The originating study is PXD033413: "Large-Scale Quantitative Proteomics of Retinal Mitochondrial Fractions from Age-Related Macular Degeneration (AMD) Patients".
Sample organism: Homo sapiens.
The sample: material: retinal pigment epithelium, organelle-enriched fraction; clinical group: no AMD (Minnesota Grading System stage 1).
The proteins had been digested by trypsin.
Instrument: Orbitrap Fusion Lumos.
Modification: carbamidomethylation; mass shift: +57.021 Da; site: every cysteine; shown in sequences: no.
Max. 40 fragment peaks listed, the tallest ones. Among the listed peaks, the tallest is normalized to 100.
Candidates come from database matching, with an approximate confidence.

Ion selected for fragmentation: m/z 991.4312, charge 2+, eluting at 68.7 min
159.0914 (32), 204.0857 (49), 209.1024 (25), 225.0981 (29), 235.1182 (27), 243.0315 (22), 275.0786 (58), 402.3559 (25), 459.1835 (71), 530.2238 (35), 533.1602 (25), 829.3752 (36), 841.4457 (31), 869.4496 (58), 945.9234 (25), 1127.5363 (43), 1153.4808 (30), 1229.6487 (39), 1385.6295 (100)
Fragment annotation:
y4: 459.1835
y5 +A: 530.2238
y7 +WL: 829.3752
b2 +NC: 275.0786
b4 +EE: 533.1602
b9: 1153.4808
immonium W: 159.0914
Candidate: NCEEKDYTIWLAHSTD
Probability correct: 0.90
Modifications: only the fixed ones; Elemental formula: C85H124N22O31S; Calculated monoisotopic mass: 1980.8524 Da; Precursor mass error: -2.3 ppm; Cleavages seen: 5 of 15; Stretches of unproven order: N1-C2, K5-I9, W10-L11, H13-D16